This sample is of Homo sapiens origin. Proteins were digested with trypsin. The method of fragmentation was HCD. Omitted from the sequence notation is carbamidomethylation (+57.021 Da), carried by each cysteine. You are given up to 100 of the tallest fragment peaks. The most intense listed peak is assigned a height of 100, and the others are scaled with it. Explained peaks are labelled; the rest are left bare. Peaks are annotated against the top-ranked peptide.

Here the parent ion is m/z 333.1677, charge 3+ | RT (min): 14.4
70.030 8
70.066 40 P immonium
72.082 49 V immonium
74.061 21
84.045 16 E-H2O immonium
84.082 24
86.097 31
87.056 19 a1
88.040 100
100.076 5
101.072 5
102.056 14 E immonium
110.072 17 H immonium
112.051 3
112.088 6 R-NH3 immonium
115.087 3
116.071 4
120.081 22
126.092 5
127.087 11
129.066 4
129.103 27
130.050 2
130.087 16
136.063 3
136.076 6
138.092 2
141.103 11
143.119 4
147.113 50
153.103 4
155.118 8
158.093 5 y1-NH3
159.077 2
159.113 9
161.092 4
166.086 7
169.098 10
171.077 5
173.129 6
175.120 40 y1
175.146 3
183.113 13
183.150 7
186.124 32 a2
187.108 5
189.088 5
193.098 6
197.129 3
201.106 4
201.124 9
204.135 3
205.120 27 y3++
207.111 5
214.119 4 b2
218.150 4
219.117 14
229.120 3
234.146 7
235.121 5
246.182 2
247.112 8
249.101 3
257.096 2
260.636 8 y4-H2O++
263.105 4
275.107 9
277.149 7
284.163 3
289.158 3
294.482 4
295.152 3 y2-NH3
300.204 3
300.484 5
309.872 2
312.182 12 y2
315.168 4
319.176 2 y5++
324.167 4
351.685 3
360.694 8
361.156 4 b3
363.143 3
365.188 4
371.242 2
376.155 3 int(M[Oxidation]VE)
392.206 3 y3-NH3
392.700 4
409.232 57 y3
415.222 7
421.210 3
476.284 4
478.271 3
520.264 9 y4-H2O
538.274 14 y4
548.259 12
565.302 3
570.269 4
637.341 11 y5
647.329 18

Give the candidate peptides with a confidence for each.
NVM[Oxidation]VEPHR
P(correct): 99%